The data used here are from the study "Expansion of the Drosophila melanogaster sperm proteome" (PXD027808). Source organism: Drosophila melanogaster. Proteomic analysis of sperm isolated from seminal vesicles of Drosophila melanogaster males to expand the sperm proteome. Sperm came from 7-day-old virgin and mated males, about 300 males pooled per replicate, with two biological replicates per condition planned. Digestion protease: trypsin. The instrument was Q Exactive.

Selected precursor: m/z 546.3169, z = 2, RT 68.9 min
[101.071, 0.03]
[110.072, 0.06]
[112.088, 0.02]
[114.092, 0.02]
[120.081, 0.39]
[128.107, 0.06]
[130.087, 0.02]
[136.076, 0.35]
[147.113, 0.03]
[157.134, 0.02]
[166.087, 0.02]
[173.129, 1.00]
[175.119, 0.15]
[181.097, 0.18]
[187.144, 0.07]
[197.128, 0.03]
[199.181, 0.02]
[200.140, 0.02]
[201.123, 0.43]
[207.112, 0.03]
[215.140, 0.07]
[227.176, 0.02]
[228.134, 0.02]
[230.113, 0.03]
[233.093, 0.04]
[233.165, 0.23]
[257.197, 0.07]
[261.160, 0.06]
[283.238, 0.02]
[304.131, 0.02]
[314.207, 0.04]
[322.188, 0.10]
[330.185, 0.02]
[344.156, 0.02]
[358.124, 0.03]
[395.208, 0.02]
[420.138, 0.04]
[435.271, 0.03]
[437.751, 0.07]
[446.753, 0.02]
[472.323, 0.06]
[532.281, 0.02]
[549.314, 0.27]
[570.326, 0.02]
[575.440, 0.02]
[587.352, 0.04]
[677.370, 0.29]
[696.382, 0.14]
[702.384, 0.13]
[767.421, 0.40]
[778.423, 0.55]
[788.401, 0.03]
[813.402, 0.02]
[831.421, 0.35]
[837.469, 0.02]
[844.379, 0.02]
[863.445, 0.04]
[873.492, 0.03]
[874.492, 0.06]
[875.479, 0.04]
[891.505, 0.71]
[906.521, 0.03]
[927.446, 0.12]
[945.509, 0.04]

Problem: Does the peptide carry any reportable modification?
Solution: No modification to report.

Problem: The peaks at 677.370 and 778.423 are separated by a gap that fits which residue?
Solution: That is a gap of 101.053, so it matches threonine (T) (residue mass 101.048).

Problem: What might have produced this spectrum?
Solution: SILTQNIFR
Conf.: high

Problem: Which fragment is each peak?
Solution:
101.071 → Q immonium
112.088 → R-NH3 immonium
120.081 → F immonium
173.129 → a2
175.119 → y1
187.144 → LT-CO internal
197.128 → LT-H2O internal
199.181 → IL-CO internal
200.140 → NI-CO internal
201.123 → b2
215.140 → LT internal
227.176 → IL internal
228.134 → NI internal
230.113 → TQ internal
314.207 → b3
322.188 → y2
344.156 → TQN internal
435.271 → y3
532.281 → y4-NH3
549.314 → y4
677.370 → y5
778.423 → y6
873.492 → y7-H2O
891.505 → y7
Likely interfering peptide: FLEDDLLAR (2+), giving b2 261.160, y4 472.323, y5 587.352, y6 702.384, y7 831.421